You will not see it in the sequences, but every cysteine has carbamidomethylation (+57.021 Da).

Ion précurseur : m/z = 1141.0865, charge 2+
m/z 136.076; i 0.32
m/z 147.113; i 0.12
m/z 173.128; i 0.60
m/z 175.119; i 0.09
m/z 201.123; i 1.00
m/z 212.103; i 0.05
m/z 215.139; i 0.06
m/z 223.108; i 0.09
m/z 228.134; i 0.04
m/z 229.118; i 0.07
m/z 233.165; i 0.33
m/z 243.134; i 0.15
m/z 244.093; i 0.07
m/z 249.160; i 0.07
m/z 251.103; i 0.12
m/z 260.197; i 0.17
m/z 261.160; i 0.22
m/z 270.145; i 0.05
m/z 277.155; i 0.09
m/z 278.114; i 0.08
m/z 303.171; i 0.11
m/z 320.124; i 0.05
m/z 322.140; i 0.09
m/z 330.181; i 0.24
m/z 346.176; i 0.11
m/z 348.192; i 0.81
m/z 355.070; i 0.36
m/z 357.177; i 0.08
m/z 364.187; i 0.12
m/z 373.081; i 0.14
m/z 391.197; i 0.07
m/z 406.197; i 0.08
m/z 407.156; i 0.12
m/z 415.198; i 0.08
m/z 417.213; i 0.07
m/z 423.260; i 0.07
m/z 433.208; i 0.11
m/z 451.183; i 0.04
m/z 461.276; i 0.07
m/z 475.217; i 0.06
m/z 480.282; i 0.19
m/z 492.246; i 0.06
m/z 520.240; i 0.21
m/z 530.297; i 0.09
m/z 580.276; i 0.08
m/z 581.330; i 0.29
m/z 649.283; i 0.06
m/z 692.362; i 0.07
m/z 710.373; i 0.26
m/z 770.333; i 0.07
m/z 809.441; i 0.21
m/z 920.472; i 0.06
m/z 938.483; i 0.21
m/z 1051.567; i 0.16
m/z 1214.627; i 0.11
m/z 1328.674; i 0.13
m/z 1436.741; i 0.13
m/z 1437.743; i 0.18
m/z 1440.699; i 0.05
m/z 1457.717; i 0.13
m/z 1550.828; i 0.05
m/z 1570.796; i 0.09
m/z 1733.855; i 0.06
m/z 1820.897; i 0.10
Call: SIFISYLENYIEVETGYLK (prob. 0.99)
Molecular formula: C108H161N21O33
Precursor error: +0.8 ppm
Explained intensity: 81%
Protein match: Exocyst complex component 5 (EXOC5, O00471)
Protein positions: 340-358
Organism: Homo sapiens
Residues whose order the peaks leave open: S1-I2
Annotation:
136.076  imm. Y
147.113  y1
173.128  a2
201.123  b2
215.139  internal LE-CO
223.108  internal SY-CO
229.118  internal EV
233.165  internal IF-CO
243.134  internal LE
244.093  internal EN
249.160  internal YL-CO
251.103  internal SY
260.197  y2
261.160  internal IF
277.155  internal YL
278.114  internal NY
322.140  internal TGY
330.181  b3-H2O
346.176  internal ISY-H2O
348.192  b3
357.177  internal LEN
364.187  internal ISY
391.197  internal NYI
406.197  internal YLE
407.156  internal ENY
423.260  y3
451.183  internal ETGY
461.276  b4
480.282  y4
520.240  internal YLEN
530.297  b5-H2O
581.330  y5
692.362  y6-H2O
710.373  y6
809.441  y7
920.472  y8-H2O
938.483  y8
1051.567  y9
1214.627  y10
1328.674  y11
1440.699  y12-NH3
1457.717  y12
1570.796  y13
1733.855  y14
1820.897  y15

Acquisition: The specimen is from Homo sapiens. Experimental condition: clinical group: histologically normal; time: fetal; material: heart; extract: SDS-PAGE gel protein fractionation; method: gel fractionation, LTQ Orbitrap Velos; fraction: 12. Protease used: trypsin. Fragmentation was done with HCD.